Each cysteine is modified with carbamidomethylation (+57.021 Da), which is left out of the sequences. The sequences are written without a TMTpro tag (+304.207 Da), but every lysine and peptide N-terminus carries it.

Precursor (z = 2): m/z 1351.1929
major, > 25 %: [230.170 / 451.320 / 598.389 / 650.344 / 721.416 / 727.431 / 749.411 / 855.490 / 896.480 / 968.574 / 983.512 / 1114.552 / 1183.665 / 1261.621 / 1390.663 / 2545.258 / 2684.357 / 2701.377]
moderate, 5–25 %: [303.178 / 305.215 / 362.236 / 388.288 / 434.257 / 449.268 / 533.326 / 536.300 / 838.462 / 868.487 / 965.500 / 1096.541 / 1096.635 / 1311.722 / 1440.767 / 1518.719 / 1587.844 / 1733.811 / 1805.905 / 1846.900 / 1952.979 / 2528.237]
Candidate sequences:
1. GSSNVFSMFEQSQIQEFK	99%
Modified residues: only the fixed ones
Elemental formula: C108[13C]14H187N25[15N]4O37S
Precursor error: -0.1 ppm
Bond coverage: 17 of 17
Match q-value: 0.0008
From protein: Myosin regulatory light chain 2, atrial isoform (MYL7, A0A9F2N141)
Location: 20-37
Species: Python bivittatus
Neutral mass: 2700.371 Da
Order not fixed by the main ion series: none
Fragment ions: p (2701.377); y1 (451.320); b5 (749.411); y2 (598.389); b4 (650.344); y4 (855.490); y3 (727.431); b6 (896.480); b7 (983.512); b8 (1114.552); y5 (968.574); y7 (1183.665); b10 (1390.663); b9 (1261.621); a5 (721.416); b13 (1733.811); y4-NH3 (838.462); y10 (1587.844); whole tag (305.215); y8 (1311.722); y13 (1952.979); b11 (1518.719); b1 (362.236); y9 (1440.767); b14 (1846.900); y6 (1096.635); b3 (536.300); a6 (868.487); b8-H2O (1096.541); y12 (1805.905); b2 (449.268); b7-H2O (965.500)

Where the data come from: Organism(s): Python bivittatus. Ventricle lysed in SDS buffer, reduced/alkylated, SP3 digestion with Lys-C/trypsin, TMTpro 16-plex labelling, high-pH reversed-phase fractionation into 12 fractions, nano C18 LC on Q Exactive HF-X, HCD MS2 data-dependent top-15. Sample details: material: heart ventricle tissue; mixed: pooled feeding timepoints (TMT multiplex). enzyme=trypsin. Analysis was carried out on Q Exactive HF-X. Fragments with a clear isotope pattern were recalculated as singly charged ions.